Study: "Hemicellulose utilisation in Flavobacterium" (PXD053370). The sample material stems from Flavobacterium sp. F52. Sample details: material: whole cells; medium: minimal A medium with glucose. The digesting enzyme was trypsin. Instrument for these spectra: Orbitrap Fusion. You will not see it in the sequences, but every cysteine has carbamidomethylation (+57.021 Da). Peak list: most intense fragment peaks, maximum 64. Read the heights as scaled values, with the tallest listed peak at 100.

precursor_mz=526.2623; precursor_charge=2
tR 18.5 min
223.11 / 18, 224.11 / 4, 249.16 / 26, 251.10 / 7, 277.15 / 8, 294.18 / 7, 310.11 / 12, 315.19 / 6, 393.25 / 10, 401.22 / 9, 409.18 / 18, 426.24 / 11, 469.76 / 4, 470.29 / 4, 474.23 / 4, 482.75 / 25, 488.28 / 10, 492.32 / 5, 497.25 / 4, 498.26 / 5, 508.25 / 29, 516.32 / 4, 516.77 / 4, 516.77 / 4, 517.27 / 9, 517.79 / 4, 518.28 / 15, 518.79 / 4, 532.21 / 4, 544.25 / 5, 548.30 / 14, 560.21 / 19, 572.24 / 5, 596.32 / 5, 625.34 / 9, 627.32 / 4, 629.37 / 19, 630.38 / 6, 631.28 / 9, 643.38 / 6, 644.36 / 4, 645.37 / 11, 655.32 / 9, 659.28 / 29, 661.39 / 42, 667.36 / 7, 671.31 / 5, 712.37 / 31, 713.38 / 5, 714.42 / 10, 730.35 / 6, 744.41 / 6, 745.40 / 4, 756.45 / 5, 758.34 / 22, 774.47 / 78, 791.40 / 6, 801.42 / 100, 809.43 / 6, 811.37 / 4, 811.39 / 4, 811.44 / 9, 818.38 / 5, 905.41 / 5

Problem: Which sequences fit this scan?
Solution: SYGDHVVFK (99%)

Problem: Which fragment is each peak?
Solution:
y2: 294.18
y3: 393.25
y4: 492.32
y5: 629.37
y5++: 315.19
y6: 744.41
y7: 801.42
y7++: 401.22
y8++: 482.75
b2: 251.10
b5: 560.21
b6: 659.28
b7: 758.34
b8: 905.41
y2-NH3: 277.15
y8-NH3++: 474.23
a2: 223.11
a5: 532.21
a6: 631.28
a7: 730.35
int(GDH): 310.11
int(GDHV): 409.18

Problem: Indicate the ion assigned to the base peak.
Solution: m/z 801.42 is labelled y7, which refers to the last 7 residues (GDHVVFK), charge 1+.

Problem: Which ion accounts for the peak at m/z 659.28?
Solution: The identity of the m/z 659.28 peak is b6: the first 6 residues (SYGDHV), charge 1+.

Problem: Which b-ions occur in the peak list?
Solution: b2, b5, b6, b7 and b8.